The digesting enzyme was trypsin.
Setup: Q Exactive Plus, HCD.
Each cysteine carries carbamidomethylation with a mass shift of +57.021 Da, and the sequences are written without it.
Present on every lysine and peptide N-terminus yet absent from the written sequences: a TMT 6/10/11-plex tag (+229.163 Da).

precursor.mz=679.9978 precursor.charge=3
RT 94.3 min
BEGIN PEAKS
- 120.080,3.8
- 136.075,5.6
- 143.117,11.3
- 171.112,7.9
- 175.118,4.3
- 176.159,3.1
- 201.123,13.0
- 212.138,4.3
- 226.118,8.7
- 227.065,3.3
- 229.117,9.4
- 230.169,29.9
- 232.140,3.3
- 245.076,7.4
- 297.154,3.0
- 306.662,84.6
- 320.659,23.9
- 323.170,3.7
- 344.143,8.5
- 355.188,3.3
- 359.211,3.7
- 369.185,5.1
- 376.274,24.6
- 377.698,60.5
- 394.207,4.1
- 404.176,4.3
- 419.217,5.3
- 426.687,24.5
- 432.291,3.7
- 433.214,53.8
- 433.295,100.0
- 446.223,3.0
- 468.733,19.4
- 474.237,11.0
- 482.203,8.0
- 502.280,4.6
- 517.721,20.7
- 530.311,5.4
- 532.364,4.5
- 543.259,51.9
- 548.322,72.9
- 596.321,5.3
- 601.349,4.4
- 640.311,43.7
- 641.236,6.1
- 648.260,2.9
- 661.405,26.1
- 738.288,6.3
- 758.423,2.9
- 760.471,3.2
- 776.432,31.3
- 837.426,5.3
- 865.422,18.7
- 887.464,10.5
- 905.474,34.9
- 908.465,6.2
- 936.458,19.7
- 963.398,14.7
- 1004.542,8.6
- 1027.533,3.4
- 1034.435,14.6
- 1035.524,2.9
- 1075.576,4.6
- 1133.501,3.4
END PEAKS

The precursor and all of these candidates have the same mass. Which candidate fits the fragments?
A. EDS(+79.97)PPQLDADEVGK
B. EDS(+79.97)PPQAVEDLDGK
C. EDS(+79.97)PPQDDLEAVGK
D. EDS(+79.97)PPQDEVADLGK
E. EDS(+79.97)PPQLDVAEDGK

B (EDS(+79.97)PPQAVEDLDGK).

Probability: 99%
Fragment ions:
ion	m/z
internal-AV-CO	143.12
internal-AV	171.11
internal-VE-CO	201.12
internal-PQ	226.12
internal-ED-H2O	227.07
internal-VE	229.12
whole tag	230.17
internal-ED	245.08
internal-PQA	297.15
internal-PPQ	323.17
internal-VED	344.14
b1	359.21
y1	376.27
internal-PPQA	394.21
y2	433.30
b2	474.24
y3-H2O	530.31
b3-H3PO4	543.26
y3	548.32
b4-H3PO4	640.31
b3	641.24
y4	661.41
b4	738.29
y5-H2O	758.42
y5	776.43
b6-H3PO4	865.42
y6-H2O	887.46
y6	905.47
b7-H3PO4	936.46
b6	963.40
y7	1004.54
b7	1034.44
b8-H3PO4	1035.52
y8	1075.58
b8	1133.50